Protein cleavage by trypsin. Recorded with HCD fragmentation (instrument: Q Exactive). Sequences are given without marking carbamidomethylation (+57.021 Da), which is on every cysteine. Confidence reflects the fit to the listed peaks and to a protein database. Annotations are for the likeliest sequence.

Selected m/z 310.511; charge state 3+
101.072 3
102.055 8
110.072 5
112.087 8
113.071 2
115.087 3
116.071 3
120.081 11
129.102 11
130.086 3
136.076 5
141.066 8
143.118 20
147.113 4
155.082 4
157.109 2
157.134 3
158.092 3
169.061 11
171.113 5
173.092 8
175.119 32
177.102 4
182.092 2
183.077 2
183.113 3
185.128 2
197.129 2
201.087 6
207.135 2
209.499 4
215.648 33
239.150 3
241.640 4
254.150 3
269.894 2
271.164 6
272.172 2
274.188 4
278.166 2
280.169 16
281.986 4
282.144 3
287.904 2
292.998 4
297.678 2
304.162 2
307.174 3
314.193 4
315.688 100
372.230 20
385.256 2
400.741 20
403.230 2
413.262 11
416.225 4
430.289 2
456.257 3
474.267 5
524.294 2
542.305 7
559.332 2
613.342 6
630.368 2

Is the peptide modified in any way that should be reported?
No, nothing to report.

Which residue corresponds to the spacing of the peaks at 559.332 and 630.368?
Here the gap is 71.036, a match for alanine (A) with its residue mass of 71.037.

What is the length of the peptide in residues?
It has 8 residues.

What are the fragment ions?
a1 (102.06), imm. R-NH3 (112.09), GL-CO internal (143.12), y1-H2O (157.11), LA-CO internal (157.13), y1-NH3 (158.09), b2-H2O (169.06), GL internal (171.11), AE-CO internal (173.09), y1 (175.12), AE-H2O internal (183.08), LA internal (185.13), AE internal (201.09), y3-NH3(2+) (207.14), y3(2+) (215.65), y4-H2O(2+) (271.16), y4(2+) (280.17), b3-H2O (282.14), y5-NH3(2+) (307.17), y2-NH3 (314.19), y5(2+) (315.69), y6(2+) (372.23), y7(2+) (400.74), y3-NH3 (413.26), y3 (430.29), AEVR internal (456.26), y4-NH3 (542.31), y4 (559.33), y5-NH3 (613.34), y5 (630.37)

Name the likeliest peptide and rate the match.
EGLAEVRR
Estimated probability: 99%
Also possible: none found

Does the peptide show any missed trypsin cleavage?
1, C-terminal to R7.